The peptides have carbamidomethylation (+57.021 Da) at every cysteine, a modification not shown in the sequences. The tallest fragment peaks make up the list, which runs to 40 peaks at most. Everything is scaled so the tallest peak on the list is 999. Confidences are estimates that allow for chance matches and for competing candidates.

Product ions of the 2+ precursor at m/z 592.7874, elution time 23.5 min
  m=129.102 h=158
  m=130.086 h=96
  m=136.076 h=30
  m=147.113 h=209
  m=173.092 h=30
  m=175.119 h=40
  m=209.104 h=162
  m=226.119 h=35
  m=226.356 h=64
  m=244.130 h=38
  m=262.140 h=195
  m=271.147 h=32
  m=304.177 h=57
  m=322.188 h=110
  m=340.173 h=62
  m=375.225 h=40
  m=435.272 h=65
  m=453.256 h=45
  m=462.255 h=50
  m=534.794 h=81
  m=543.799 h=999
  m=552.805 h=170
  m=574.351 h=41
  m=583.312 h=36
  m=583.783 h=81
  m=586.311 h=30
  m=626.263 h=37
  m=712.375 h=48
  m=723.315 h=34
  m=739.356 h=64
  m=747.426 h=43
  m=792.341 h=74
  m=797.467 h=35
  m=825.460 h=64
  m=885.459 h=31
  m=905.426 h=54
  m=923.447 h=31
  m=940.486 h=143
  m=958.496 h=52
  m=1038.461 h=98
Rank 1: RNS[+79.9663]LTASLDK (confidence 98%)
Modifications: phosphorylation on S3
Formula: C45H82N15O20P
Monoisotopic mass: 1183.5598 Da
Intensity explained: 68%
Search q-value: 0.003
Protein match: Isoform 5 of Synaptotagmin-like protein 2 (SYTL2, Q9HCH5-7)
Precursor neutral mass: 1183.560 Da
Peak labels: prec-H3PO4²⁺ at 543.80, y1 at 147.11, y2 at 262.14, y1-H2O at 129.10, b9-H3PO4 at 940.49, b9 at 1038.46, y1-NH3 at 130.09, prec-H2O²⁺ at 583.78, b7-H2O at 792.34, b8-H3PO4 at 825.46, b3-H3PO4 at 340.17, b8-H2O at 905.43, y4 at 462.26, b7-H3PO4 at 712.38, b4-H3PO4 at 453.26, y7 at 747.43, y3 at 375.23, y2-H2O at 244.13, b6 at 723.32, int(TA) at 173.09

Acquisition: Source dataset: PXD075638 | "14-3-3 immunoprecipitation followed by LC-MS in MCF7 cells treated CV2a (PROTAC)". The sample comes from Homo sapiens. Conditions of this sample: strain: MCF7; material: cells; extract: pan-14-3-3 immunoprecipitation. Enzyme used for proteolysis: trypsin. Fragmentation: HCD; instrument: Orbitrap Exploris 480.